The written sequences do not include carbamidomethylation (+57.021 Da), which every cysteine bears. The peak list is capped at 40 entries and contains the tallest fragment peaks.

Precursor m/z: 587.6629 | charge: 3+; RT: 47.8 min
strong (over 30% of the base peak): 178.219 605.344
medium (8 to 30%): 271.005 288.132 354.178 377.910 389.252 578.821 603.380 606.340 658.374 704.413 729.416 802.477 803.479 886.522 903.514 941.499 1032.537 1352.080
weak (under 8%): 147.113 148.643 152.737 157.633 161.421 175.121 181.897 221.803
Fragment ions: y1 (147.113) | y2 (389.252) | y4 (603.380) | b6 (658.374) | b7 (729.416) | y6 (802.477) | y7 (903.514) | b9-18 (941.499)
Top candidate: KITESVAETAQTIK[+114.0429]K
Probability: 0.95
Alternatives: none found
Modifications: a diglycine remnant of ubiquitin on K14
Formula: C75H133N21O27
Monoisotopic mass: 1759.9680 Da
Cleavages seen: 7 of 14
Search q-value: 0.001
Protein match: Synapse-associated protein 1 (SYAP1, Q96A49)
Position in protein: 71-85
Organism: Homo sapiens
Residues the ladder does not order: K1-V6, A10-Q11, T12-I13

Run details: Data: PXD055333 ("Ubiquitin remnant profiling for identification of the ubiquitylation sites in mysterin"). Material from Homo sapiens was analysed. Digestion was done with trypsin. Tandem mass spectra were obtained on Orbitrap Fusion Lumos by means of HCD fragmentation.